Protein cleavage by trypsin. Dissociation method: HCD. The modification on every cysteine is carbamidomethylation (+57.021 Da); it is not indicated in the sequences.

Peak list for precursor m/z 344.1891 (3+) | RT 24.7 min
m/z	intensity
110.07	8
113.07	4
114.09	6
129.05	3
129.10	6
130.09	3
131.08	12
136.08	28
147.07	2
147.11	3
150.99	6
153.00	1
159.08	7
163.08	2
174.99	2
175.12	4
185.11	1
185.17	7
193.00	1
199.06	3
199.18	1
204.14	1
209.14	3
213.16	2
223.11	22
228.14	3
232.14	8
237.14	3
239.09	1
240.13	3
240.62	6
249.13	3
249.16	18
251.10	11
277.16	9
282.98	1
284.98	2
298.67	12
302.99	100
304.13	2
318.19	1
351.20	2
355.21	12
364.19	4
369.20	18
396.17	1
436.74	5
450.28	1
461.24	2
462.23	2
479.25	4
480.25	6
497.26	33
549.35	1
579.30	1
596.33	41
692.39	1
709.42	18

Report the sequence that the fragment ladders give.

The precursor ion at m/z 344.1891 carries charge 3+, so its neutral mass is 1029.545 Da.

y fragments, read from the C-terminus, starting with one water and one proton (19.018):
y1 175.12: +156.10 = R
y2 232.14: +57.02 = G
y3 369.20: +137.06 = H
y4 497.26: +128.06 = Q
y5 596.33: +99.07 = V
y6 709.42: +113.09 = L/I
Difference between MH+ and the last y ion: 321.13 = residues not identified by this step

So far the sequence reads [gap 321.13]LVQHGR, with masses in place of the unread parts. Mass does not tell L from I, so L stands for either.

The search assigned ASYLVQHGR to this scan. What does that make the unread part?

321.13: ASY, 321.132 by calculation
Peptide mass: 1029.536 Da (calculated).

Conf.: near certain
Fragment annotation: 110.07 Imm-H | 131.08 a2 | 136.08 Imm-Y | 159.08 b2 | 175.12 y1 | 185.11 y3++ | 185.17 internal-LV-CO | 213.16 internal-LV | 223.11 internal-SY-CO | 228.14 internal-VQ | 232.14 y2 | 240.62 y4-NH3++ | 249.13 y4++ | 249.16 internal-YL-CO | 251.10 internal-SY | 277.16 internal-YL | 298.67 y5++ | 304.13 b3-H2O | 355.21 y6++ | 364.19 internal-SYL | 369.20 y3 | 436.74 y7++ | 479.25 y4-H2O | 497.26 y4 | 579.30 y5-NH3 | 596.33 y5 | 692.39 y6-NH3 | 709.42 y6